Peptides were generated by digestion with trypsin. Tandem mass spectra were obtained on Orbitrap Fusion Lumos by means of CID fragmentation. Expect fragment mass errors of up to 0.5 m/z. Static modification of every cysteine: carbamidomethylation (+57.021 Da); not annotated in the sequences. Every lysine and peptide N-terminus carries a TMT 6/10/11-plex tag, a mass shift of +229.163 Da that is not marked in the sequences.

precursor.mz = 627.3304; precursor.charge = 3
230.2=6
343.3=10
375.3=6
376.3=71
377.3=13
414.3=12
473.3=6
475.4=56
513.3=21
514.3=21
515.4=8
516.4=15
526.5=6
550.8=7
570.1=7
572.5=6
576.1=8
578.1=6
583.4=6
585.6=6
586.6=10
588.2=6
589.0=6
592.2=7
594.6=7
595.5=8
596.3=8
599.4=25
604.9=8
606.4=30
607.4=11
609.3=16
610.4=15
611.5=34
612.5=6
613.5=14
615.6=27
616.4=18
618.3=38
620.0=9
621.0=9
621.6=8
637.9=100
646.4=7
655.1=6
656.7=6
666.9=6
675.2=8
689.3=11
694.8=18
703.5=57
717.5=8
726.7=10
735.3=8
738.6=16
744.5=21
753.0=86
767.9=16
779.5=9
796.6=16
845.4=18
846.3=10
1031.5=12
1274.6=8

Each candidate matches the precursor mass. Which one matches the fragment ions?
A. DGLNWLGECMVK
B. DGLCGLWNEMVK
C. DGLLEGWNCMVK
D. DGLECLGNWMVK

Best fit: B
Count of matched b and y ions: 6 for A, 10 for B, 6 for C and 6 for D.

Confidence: 0.99
Ion assignments: 376.3 (y1); 377.3 (y1 iso1); 414.3 (b6-H2O^2); 475.4 (y2); 516.4 (b7^2); 606.4 (y3); 607.4 (y3 iso1); 621.6 (precursor-H2O^3); 637.9 (b9^2); 675.2 (b4); 703.5 (b10^2); 717.5 (y4-H2O); 735.3 (y4); 753.0 (b11^2); 845.4 (b6); 846.3 (b6 iso1); 1031.5 (b7); 1274.6 (b9)